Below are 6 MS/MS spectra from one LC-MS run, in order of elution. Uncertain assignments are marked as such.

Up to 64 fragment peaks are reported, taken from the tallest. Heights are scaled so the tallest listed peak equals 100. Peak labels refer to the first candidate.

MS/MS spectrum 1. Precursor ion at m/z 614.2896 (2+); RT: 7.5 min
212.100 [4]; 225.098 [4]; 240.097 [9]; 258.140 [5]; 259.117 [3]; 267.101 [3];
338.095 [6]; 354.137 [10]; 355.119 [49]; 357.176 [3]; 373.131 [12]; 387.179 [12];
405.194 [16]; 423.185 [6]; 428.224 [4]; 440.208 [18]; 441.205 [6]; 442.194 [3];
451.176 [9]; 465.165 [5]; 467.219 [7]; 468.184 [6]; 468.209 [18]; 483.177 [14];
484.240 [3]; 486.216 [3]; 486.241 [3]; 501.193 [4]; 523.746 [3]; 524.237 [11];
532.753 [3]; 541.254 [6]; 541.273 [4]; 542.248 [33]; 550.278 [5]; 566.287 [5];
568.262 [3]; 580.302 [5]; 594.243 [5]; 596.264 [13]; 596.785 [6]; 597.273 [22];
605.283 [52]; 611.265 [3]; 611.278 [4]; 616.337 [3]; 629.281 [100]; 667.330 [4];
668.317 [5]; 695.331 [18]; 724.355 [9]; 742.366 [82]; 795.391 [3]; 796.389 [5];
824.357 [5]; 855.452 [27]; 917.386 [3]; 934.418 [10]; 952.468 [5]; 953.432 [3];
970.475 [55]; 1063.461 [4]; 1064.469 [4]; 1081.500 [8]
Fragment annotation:
ion	m/z
y3 +EQ(deam)K	405.19
y4 +H	542.25
y5 +S	629.28
y6 +L	742.37
y7 +L	855.45
y7++	428.22
y8 +D	970.48
b3 +EQD	373.13
b4 +L	486.22
y2-H2O	258.14
y3-H2O	387.18
y4-H2O	524.24
y5-H2O	611.28
y6-H2O	724.36
y8-H2O	952.47
y8-NH3	953.43
y9-NH3	1081.50
y9-NH3++	541.25
b2-H2O	240.10
b3-H2O	355.12
b4-H2O	468.21
b6-H2O	668.32
b8-H2O	934.42
b9-H2O	1063.46
precursor-H2O++	605.28
internal SH	225.10
internal SHE	354.14
internal QDL	357.18
internal LSHE	467.22
internal SHEQ(deam)	483.18
b9-H2O isotope	1064.47
Proposed peptides:
#1 EQDLLSHEQ(deam)K | 99%

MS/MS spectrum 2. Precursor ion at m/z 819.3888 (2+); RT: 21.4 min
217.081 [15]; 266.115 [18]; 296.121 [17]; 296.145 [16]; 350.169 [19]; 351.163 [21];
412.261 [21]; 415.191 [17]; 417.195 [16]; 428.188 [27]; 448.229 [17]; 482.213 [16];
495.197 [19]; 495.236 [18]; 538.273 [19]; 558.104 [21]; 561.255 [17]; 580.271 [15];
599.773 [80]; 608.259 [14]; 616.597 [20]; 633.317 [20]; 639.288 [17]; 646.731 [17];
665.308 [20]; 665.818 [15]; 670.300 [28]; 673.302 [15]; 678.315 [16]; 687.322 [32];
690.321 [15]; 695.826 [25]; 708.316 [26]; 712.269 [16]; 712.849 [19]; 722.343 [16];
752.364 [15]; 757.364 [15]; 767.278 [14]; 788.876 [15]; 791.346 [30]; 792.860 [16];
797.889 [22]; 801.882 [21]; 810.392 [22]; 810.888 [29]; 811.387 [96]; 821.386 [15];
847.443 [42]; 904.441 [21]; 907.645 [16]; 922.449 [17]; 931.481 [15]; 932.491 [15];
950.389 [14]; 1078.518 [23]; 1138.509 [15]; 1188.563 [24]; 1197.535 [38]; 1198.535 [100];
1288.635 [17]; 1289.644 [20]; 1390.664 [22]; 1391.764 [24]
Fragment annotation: nothing assigned
Proposed peptides: unidentified

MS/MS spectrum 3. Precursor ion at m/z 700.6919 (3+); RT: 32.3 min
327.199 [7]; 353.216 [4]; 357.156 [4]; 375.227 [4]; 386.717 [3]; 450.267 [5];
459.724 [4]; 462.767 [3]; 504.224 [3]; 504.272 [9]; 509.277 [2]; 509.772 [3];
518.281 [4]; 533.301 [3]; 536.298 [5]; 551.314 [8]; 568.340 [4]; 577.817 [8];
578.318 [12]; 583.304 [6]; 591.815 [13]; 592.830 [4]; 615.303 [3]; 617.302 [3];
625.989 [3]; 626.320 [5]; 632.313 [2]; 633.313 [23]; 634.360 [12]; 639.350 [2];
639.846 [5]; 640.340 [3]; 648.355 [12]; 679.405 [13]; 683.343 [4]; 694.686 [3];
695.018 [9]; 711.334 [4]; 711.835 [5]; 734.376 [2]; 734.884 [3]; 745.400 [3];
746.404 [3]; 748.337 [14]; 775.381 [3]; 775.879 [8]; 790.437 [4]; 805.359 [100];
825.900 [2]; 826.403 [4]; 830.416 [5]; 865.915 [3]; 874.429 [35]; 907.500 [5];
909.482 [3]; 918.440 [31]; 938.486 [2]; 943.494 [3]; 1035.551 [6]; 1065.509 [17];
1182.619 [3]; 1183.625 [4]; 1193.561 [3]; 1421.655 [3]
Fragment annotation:
ion	m/z
y3 +TVR	375.23
y4 +E	504.27
y5 +E	633.31
y6 +D	748.34
y7 +G	805.36
y8 +L	918.44
y8++	459.72
y9 +F	1065.51
y10 +Q	1193.56
y12 +PM	1421.66
y12++	711.33
y13++ +K	775.38
y14++ +T	825.90
y15++ +P	874.43
y16++ +K	938.49
y16+++	625.99
b3 +(pyro)-ELK	353.22
b4 +P	450.27
b5 +T	551.31
b6 +K	679.41
b8 +PM	907.50
b9 +Q	1035.55
b9++	518.28
b10 +F	1182.62
b10++	591.82
b11++ +L	648.36
b13++ +GD	734.38
y5-H2O	615.30
y15-NH3++	865.92
b5-H2O	533.30
b9-H2O++	509.28
b9-NH3++	509.77
b10-NH3++	583.30
b11-H2O++	639.35
b11-NH3++	639.85
precursor-H2O+++	694.69
precursor-NH3+++	695.02
internal KPT	327.20
internal PMQ	357.16
internal PMQF	504.22
internal PMQFL	617.30
internal PTKPMQ	683.34
y16+++ isotope	626.32
y12++ isotope	711.84
b13++ isotope	734.88
y14++ isotope	826.40
b10 isotope	1183.63
Proposed peptides:
#1 (pyro)-ELKPTKPMQFLGDEETVR | 70%

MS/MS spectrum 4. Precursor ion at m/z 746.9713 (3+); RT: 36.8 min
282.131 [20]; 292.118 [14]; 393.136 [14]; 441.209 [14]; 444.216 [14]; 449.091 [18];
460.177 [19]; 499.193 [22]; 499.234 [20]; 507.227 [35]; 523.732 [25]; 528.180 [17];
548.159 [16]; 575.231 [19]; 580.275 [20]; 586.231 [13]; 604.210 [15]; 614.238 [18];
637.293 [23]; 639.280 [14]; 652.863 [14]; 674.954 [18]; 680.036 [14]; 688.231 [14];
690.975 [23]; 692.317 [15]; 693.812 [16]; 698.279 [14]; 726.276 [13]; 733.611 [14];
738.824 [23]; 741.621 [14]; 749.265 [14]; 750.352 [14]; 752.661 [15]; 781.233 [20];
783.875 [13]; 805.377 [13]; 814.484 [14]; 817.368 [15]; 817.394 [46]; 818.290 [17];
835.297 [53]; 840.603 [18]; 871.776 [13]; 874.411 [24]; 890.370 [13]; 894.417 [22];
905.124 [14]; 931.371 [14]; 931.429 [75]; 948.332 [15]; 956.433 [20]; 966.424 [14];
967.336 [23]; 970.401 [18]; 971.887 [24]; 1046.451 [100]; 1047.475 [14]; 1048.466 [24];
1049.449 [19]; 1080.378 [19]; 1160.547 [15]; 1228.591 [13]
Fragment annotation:
ion	m/z
y4	507.23
y10	1046.45
y10++	523.73
y11++ +I	580.28
y12++ +N	637.29
y17++	890.37
b4	460.18
b8	835.30
b10 +MN	1080.38
y7-H2O	817.39
y8-H2O	874.41
y9-H2O	931.43
y13-H2O++	693.81
b5-H2O	499.19
b9-H2O	948.33
Proposed peptides:
#1 EGIC(cam)GSC(cam)AMNIN(-nh3)GGNTLAC(cam)TR | 30%
#2 EGIC(cam)GSC(cam)AMNINGGN(-nh3)TLAC(cam)TR | 10%

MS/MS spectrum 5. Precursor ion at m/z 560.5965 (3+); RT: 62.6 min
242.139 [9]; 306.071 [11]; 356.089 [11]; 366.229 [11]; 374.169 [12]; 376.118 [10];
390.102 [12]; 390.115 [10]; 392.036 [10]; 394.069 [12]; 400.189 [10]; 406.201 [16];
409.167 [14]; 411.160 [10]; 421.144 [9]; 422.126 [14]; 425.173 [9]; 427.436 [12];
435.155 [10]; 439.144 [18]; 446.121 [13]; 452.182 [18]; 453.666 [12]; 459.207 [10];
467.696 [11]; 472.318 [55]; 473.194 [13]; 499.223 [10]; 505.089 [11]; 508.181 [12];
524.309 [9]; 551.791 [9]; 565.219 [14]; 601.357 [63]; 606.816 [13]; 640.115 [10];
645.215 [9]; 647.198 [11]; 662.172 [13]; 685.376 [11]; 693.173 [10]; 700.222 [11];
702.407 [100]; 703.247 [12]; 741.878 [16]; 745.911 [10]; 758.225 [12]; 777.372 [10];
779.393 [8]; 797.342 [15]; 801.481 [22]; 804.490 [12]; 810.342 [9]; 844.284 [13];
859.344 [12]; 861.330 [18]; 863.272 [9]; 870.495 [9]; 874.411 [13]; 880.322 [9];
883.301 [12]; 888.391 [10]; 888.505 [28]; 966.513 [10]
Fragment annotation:
ion	m/z
y4	472.32
y5 +E	601.36
y6 +T	702.41
y7 +V	801.48
y8 +S	888.51
b6	645.22
y6-NH3	685.38
y8-H2O	870.50
internal NC(cam)D	390.10
Proposed peptides:
#1 SANC(cam)DPFSVTEALIR | 90%

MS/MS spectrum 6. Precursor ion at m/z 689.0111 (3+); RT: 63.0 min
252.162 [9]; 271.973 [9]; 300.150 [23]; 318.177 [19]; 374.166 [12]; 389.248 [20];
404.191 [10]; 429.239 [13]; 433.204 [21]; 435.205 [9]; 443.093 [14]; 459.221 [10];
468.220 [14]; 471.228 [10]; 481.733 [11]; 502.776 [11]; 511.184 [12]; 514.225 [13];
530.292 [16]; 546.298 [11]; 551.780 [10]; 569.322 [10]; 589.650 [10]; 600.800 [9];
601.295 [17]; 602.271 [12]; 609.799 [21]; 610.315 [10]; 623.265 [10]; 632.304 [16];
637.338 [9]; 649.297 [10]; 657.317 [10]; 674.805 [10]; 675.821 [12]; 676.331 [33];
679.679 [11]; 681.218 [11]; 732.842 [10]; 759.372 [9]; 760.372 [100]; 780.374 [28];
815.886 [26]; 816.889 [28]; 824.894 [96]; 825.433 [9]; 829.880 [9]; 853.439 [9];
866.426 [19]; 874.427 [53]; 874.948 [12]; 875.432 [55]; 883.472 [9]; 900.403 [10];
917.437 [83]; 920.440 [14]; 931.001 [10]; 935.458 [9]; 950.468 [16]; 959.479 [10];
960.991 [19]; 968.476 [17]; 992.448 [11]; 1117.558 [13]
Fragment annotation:
ion	m/z
y4	429.24
y5 +T	530.29
y7 +SY	780.37
y8 +H	917.44
y8++	459.22
y10 +TV	1117.56
y11++ +T	609.80
y14++ +GLM	760.37
y15++ +E	824.89
y16++ +V	874.43
y18++ +GI	959.48
b3 +FGI	318.18
y8-NH3	900.40
y11-H2O++	600.80
y11-NH3++	601.30
y15-H2O++	815.89
y18-H2O++	950.47
b14-H2O++	759.37
internal EGL	300.15
internal MTTV	433.20
Proposed peptides:
#1 FGIVEGLMTTVHSYTAT(-h2o)QK | 70%
#2 FGIVEGLMTTVHSYT(-h2o)ATQK | 15%

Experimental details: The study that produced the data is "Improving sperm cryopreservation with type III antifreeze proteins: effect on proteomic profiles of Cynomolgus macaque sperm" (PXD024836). Recorded for this sample: organism: Macaca fascicularis; material: sperm. Protease for the digest: trypsin. Spectra from timsTOF Pro.